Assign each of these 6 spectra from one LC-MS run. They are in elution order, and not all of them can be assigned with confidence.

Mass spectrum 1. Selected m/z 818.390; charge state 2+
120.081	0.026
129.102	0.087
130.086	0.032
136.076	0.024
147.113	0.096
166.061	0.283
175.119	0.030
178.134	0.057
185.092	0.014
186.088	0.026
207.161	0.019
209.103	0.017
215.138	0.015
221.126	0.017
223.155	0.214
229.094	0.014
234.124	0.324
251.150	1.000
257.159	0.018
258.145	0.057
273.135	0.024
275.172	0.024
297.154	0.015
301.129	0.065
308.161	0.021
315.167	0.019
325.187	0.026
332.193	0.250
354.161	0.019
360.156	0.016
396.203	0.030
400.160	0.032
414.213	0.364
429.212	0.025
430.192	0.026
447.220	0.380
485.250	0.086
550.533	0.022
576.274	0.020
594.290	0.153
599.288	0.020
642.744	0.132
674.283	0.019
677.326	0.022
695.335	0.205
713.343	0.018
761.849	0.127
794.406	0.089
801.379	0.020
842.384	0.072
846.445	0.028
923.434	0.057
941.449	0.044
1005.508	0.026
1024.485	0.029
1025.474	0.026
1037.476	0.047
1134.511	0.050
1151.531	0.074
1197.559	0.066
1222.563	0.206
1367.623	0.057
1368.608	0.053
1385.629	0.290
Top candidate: LHYANNEVTFN(+0.98)GQK
Confidence in the match: firm, 99%
Chemical formula: C72H106N20O24 | Explained intensity: 79% | Order taken from the database: none
Interpreted peaks:
- imm(F), 120.081
- y1-18, 129.102
- y1-17, 130.086
- imm(Y), 136.076
- y1, 147.113
- internal-AN, 186.088
- a2, 223.155
- internal-NN, 229.094
- b2, 251.150
- y2-18, 257.159
- y2-17, 258.145
- internal-HY-28, 273.135
- y2, 275.172
- internal-HY, 301.129
- y3-17, 315.167
- y3, 332.193
- b3-18, 396.203
- b3, 414.213
- y4-18, 429.212
- y4-17, 430.192
- y4, 447.220
- b4, 485.250
- y10^2+, 576.274
- y5, 594.290
- b5, 599.288
- y6-18, 677.326
- y6, 695.335
- b6, 713.343
- y13^2+, 761.849
- y7, 794.406
- b7, 842.384
- y8, 923.434
- b8, 941.449
- b9-18, 1024.485
- b9-17, 1025.474
- y9, 1037.476
- y10-17, 1134.511
- y10, 1151.531
- y11, 1222.563
- y12-18, 1367.623
- y12-17, 1368.608
- y12, 1385.629

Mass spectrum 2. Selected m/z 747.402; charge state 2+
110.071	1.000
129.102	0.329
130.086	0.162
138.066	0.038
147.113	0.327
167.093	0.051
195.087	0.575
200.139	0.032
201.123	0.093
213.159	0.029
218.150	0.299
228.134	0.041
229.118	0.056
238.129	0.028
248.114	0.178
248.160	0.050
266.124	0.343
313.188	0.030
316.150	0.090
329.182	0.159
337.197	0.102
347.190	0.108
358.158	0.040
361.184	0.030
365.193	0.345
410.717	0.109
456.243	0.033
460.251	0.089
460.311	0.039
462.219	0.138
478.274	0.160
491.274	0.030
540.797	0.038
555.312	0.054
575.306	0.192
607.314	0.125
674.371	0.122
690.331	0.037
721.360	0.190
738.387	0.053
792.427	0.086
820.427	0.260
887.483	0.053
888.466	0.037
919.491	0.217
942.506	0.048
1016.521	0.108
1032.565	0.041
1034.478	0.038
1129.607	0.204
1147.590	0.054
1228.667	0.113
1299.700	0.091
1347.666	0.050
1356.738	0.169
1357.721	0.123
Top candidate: no confident match

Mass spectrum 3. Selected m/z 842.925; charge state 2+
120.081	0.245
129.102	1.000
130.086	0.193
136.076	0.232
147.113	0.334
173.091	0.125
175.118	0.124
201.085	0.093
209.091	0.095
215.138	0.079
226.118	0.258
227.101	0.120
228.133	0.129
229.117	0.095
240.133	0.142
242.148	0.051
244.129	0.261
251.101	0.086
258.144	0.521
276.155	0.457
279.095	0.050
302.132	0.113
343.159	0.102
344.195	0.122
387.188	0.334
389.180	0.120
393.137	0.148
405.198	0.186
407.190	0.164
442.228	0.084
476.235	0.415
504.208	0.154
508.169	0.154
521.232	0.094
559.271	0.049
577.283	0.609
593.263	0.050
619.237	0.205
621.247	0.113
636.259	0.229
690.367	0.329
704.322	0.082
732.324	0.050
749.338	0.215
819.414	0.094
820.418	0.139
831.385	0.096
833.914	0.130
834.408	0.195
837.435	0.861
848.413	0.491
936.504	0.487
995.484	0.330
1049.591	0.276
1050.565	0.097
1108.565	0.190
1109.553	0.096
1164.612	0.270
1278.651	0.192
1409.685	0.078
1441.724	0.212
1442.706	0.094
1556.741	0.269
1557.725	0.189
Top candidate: no reliable match

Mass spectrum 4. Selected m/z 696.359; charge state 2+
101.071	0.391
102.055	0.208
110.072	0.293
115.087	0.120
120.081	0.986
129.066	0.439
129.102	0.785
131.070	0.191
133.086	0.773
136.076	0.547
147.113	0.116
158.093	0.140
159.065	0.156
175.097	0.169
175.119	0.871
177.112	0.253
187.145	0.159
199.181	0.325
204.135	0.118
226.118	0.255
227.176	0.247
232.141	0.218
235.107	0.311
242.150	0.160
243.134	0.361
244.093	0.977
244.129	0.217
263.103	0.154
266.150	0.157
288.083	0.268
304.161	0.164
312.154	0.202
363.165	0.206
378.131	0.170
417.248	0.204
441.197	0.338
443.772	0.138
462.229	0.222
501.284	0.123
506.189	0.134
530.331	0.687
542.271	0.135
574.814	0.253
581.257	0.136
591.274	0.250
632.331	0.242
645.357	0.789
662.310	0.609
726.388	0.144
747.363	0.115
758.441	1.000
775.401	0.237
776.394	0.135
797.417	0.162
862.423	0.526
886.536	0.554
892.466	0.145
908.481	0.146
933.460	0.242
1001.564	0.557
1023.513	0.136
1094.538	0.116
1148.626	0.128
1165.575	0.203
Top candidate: unassigned

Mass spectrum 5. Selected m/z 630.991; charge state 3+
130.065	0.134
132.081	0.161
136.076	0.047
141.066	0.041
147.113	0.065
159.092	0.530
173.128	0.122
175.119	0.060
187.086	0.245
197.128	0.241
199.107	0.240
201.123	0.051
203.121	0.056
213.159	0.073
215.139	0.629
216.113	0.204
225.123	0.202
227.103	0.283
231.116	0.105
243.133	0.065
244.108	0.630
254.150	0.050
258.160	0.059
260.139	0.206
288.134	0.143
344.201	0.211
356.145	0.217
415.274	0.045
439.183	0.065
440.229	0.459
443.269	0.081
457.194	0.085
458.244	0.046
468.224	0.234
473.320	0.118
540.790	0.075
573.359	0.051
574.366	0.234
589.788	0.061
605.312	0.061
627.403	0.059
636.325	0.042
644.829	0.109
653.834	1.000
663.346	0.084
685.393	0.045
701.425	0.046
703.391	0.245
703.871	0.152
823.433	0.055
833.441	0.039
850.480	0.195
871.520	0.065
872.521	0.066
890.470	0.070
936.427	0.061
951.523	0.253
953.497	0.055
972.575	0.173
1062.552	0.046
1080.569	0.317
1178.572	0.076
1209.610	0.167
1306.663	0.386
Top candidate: ELGWVPEETFESGLR(+14.02)K
Confidence in the match: tentative, 45%
Also possible: ELGWVPEETFE(+14.02)SGLRK, speculative, 15%
Same sequence; the site is what is uncertain.
Interpreted peaks for the leading candidate:
- y1, 147.113
- imm(W), 159.092
- internal-VP, 197.128
- internal-PE-28, 199.107
- a2, 215.139
- internal-GW-28, 216.113
- b2-18, 225.123
- internal-PE, 227.103
- b2, 243.133
- internal-GW, 244.108
- internal-PEE, 356.145
- internal-GWVP, 440.229
- internal-PEET, 457.194
- b4-18, 468.224
- y9^2+, 540.790
- y5, 574.366
- y10^2+, 605.312
- y11-18^2+, 644.829
- y11^2+, 653.834
- y6-18, 685.393
- y7, 850.480
- y8, 951.523
- y9-18, 1062.552
- y9, 1080.569
- y10, 1209.610
- y11, 1306.663

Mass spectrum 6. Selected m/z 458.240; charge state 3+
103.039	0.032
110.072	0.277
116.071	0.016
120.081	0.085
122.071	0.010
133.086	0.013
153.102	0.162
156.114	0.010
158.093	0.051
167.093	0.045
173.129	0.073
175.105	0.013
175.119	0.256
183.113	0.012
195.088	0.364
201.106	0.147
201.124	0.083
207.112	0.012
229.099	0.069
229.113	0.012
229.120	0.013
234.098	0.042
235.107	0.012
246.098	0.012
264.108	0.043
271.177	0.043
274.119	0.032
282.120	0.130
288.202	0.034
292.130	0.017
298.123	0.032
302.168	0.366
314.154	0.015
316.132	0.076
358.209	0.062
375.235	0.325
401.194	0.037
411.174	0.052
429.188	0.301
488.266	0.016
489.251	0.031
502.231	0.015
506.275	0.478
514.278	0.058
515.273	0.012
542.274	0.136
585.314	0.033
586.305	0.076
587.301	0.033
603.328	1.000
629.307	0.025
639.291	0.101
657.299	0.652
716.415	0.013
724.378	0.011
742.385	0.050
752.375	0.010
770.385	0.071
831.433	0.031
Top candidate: unidentified

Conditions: The digesting enzyme was trypsin. The peptides were measured on Q Exactive.